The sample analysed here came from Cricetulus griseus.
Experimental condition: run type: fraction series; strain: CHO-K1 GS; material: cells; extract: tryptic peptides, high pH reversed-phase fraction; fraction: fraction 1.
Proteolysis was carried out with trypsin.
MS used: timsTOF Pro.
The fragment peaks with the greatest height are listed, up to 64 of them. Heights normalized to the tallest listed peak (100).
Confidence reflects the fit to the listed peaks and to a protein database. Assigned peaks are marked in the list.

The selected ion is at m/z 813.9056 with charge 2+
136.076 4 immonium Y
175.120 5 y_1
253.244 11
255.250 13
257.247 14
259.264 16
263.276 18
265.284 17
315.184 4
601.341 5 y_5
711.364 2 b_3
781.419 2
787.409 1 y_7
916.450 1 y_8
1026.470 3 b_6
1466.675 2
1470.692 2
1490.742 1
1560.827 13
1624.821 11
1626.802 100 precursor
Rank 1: [+304.2071]-YQDEADQNALR
Estimated confidence: 0.90
Theoretical neutral mass: 1625.7970 Da
Precursor error: -0.2 ppm
Backbone bonds with an ion: 4 of 10
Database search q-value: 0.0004
Precursor neutral mass: 1625.797 Da